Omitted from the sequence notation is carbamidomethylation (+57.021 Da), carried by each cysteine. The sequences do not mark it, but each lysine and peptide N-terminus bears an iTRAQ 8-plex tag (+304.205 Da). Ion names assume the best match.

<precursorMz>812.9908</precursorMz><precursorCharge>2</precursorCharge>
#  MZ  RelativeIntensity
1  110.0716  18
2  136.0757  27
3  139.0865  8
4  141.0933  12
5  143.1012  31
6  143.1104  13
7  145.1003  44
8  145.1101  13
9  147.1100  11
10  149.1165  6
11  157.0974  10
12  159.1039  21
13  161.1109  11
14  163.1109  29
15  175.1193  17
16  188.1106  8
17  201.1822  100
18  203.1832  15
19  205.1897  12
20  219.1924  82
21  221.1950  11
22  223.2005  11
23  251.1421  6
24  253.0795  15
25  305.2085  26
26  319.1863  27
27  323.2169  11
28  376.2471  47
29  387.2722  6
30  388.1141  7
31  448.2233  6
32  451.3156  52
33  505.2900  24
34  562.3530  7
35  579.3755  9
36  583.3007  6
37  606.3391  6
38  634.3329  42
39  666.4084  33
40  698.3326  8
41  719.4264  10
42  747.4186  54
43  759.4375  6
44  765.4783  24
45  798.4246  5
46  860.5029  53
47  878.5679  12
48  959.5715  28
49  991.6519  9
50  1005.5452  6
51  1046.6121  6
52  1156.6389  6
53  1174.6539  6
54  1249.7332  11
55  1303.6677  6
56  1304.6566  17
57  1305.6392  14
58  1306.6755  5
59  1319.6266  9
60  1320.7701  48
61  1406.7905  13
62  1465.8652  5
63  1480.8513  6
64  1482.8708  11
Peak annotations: {"451.3156": "y1", "579.3755": "y2", "666.4084": "y3", "765.4783": "y4", "878.5679": "y5", "991.6519": "y6", "1249.7332": "y8", "376.2471": "b1", "505.2900": "b2", "634.3329": "b3", "747.4186": "b4", "860.5029": "b5", "959.5715": "b6", "1046.6121": "b7", "1174.6539": "b8", "562.3530": "y2-NH3", "1156.6389": "b8-H2O", "606.3391": "a3", "719.4264": "a4"}
Leading candidate: AEELIVSQK, 99%
PTMs: only the fixed ones
Chemical formula: C58[13C]14H125N17[15N]2O22
Precursor mass error: +0.8 ppm
Cleavages seen: 8 of 8
Species: Penaeus vannamei
Neutral mass: 1623.967 Da

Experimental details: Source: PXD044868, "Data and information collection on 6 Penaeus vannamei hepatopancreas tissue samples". Species sampled: Penaeus vannamei. Experimental condition: material: hepatopancreas; treatment: white spot syndrome virus infection; time: 12 h post infection. For digestion, trypsin was used. Analysis was carried out on Q Exactive HF.